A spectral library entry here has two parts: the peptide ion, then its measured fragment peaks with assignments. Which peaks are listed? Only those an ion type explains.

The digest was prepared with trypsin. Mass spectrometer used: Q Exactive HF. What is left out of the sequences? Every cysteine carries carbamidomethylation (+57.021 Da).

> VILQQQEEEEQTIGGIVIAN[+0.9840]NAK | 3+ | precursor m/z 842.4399
BEGIN PEAKS
129.102 = 21 [y1-H2O]
147.112 = 4 [y1]
185.164 = 15 [a2]
213.159 = 23 [b2]
218.149 = 4 [y2]
228.134 = 5 [int. IGG]
240.097 = 6 [int. QE-H2O]
241.081 = 5 [int. EE-H2O]
242.149 = 8 [int. LQ]
258.108 = 4 [int. QE]
259.092 = 6 [int. EE]
326.243 = 9 [b3]
327.201 = 5 [int. GGIV]
332.192 = 17 [y3]
370.207 = 4 [int. LQQ]
447.218 = 27 [y4]
454.301 = 8 [b4]
518.255 = 34 [y5]
582.359 = 10 [b5]
631.339 = 32 [y6]
710.417 = 8 [b6]
730.407 = 39 [y7]
839.460 = 11 [b7]
900.511 = 29 [y9]
940.511 = 3 [y10-NH3]
957.533 = 100 [y10]
968.502 = 12 [b8]
1070.618 = 17 [y11]
1097.544 = 16 [b9]
1171.664 = 11 [y12]
1226.590 = 13 [b10]
1354.642 = 4 [b11]
1437.682 = 11 [b12-H2O]
1455.695 = 5 [b12]
END PEAKS
Confidence: probable, 95%